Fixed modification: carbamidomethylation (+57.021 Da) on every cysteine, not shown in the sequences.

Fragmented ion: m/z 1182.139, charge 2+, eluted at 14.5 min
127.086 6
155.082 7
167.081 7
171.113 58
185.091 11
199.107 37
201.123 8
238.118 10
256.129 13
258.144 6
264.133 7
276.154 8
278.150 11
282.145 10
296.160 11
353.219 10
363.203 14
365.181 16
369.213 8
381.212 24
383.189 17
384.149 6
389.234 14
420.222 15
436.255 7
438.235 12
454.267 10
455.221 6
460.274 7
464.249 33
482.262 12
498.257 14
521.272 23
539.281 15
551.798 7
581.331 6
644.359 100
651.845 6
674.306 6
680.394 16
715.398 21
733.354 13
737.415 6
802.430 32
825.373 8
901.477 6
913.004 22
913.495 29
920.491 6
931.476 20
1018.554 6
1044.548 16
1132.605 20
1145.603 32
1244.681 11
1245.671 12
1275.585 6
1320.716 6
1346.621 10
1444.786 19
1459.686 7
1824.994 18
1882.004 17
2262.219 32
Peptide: TPPSVGPPSVTVVTLESAPSALEK
How sure: 99%
Modifications: none; Molecular formula: C105H175N25O36; Theoretical neutral mass: 2362.2632 Da; Intensity explained: 78%; Bond coverage: 17 of 23; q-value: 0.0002; Neutral mass: 2362.263 Da
Identified fragments:
127.086 6 internal-GP-CO
155.082 7 internal-GP
167.081 7 internal-PS-H2O
171.113 58 a2
185.091 11 internal-PS
199.107 37 b2
201.123 8 internal-VT
238.118 10 internal-SAP-H2O
256.129 13 internal-SAP
258.144 6 y2-H2O
264.133 7 internal-PPS-H2O
276.154 8 y2
278.150 11 b3-H2O
282.145 10 internal-PPS
296.160 11 b3
353.219 10 unassigned
363.203 14 unassigned
365.181 16 b4-H2O
369.213 8 internal-PSAL
381.212 24 internal-PPSV
383.189 17 b4
384.149 6 unassigned
389.234 14 y3
420.222 15 unassigned
436.255 7 unassigned
438.235 12 internal-PPSVG
454.267 10 a5
455.221 6 unassigned
460.274 7 y4
464.249 33 b5-H2O
482.262 12 b5
498.257 14 internal-PSALE
521.272 23 b6-H2O
539.281 15 b6
551.798 7 unassigned
581.331 6 internal-PPSVTV
644.359 100 y6
651.845 6 unassigned
674.306 6 unassigned
680.394 16 unassigned
715.398 21 y7
733.354 13 unassigned
737.415 6 unassigned
802.430 32 y8
825.373 8 unassigned
901.477 6 b10-H2O
913.004 22 y18²⁺
913.495 29 unassigned
920.491 6 unassigned
931.476 20 y9
1018.554 6 unassigned
1044.548 16 y10
1132.605 20 unassigned
1145.603 32 y11
1244.681 11 y12
1245.671 12 unassigned
1275.585 6 unassigned
1320.716 6 unassigned
1346.621 10 unassigned
1444.786 19 y14
1459.686 7 unassigned
1824.994 18 y18
1882.004 17 y19
2262.219 32 y23

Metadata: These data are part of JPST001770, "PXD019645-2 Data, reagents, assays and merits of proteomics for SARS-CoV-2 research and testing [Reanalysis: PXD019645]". Proteins were cut into peptides with trypsin. Measured on Orbitrap Fusion Lumos.